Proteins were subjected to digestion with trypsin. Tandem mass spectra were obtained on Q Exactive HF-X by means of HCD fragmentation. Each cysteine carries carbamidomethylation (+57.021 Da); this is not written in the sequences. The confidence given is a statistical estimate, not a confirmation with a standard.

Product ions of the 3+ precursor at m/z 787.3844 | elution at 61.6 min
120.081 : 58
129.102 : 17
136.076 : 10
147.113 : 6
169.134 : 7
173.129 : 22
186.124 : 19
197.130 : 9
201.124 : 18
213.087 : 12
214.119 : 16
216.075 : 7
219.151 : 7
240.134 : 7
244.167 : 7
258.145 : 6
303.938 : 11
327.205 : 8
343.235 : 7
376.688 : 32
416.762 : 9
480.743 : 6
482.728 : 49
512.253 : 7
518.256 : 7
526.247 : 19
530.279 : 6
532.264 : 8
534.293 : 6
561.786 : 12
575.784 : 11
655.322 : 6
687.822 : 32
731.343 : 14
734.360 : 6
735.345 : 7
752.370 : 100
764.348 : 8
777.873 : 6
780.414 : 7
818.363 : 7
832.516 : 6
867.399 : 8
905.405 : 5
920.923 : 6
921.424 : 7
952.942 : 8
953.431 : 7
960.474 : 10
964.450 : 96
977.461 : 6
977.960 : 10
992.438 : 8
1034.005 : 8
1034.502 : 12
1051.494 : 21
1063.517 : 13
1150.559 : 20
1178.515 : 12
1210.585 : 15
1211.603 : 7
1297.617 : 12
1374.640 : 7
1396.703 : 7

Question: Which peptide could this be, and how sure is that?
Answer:
1. VTGLYKDNCVFVPDPHQNEK - 0.99

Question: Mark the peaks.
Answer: 147.113 is y1, 518.256 is y4, 655.322 is y5, 752.370 is y6, 376.688 is y6++, 867.399 is y7, 964.450 is y8, 482.728 is y8++, 1063.517 is y9, 532.264 is y9++, 1210.585 is y10, 735.345 is y12++, 201.124 is b2, 258.145 is b3, 534.293 is b5, 1051.494 is b9, 526.247 is b9++, 1150.559 is b10, 575.784 is b10++, 1297.617 is b11, 1396.703 is b12, 129.102 is y1-H2O, 734.360 is y6-H2O, 240.134 is b3-H2O, 977.461 is b17-NH3++, 173.129 is a2, 169.134 is VP-CO internal, 197.130 is VP internal, 213.087 is PD internal, 120.081 is Imm-F, 136.076 is Imm-Y, 977.960 is b17-NH3++ iso1